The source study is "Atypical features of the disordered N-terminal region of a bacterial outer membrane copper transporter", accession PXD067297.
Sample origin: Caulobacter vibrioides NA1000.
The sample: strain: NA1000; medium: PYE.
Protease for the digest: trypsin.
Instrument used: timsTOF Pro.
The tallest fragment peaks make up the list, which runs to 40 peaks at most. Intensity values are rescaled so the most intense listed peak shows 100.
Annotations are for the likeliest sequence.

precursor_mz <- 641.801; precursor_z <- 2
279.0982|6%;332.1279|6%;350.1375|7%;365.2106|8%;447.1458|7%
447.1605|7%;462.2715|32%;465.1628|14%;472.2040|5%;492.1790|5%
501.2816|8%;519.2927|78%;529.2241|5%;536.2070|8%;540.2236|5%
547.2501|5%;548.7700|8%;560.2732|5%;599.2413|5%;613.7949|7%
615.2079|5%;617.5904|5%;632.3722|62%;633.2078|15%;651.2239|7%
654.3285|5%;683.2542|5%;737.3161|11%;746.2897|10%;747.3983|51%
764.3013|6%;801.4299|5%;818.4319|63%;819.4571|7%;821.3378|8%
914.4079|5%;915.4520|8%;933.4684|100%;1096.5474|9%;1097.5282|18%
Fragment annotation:
  462.2715 y4
  519.2927 y5 +G
  632.3722 y6 +L
  747.3983 y7 +D
  818.4319 y8 +A
  933.4684 y9 +D
  1096.5474 y10 +Y
  548.7700 y10^2
  350.1375 b3 +GEY
  465.1628 b4 +D
  536.2070 b5 +A
  651.2239 b6 +D
  764.3013 b7 +L
  821.3378 b8 +G
  801.4299 y8-NH3
  915.4520 y9-H2O
  332.1279 b3-H2O
  447.1458 b4-H2O
  633.2078 b6-H2O
  746.2897 b7-H2O
  279.0982 int(YD)
Proposed peptide: GEYDADLGPFAK
P(correct): 99%
Runners-up: nothing close
Cleavages seen: 7 of 11 | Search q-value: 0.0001 | Source protein: TonB-dependent receptor (CCNA_00214, A0A0H3C421) | Protein positions: 312-323 | Precursor neutral mass: 1281.587 Da | Residues whose order the peaks leave open: G1-E2, P9-K12